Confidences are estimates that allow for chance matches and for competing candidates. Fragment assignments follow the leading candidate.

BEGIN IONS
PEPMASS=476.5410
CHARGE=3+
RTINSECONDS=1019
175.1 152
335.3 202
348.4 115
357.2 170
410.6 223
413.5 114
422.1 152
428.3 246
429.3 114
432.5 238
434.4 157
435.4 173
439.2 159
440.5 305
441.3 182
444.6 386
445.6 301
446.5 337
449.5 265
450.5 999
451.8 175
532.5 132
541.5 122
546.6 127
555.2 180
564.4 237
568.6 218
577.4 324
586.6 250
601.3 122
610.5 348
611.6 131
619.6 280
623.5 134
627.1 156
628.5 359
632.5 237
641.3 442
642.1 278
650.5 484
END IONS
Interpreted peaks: y1+ +R at 175.1 | y6++ at 357.2 | y7++ +E at 422.1 | y11++ at 650.5 | b9++ at 541.5 | y10++ or b5+ at 586.6
Putative IDs:
  KQELSEAEQATR plus a calcium ion in place of two protons (+37.947 Da), site not determined - 90%
Protein: Complement C3 (C3, P01024) | Position in protein: 428-439 | Species: Homo sapiens

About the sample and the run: Biological source: Homo sapiens. Protein cleavage by trypsin. The spectra come from LTQ Orbitrap, and fragmentation was by CID. Low-resolution MS/MS; allow 0.5 m/z on fragment masses.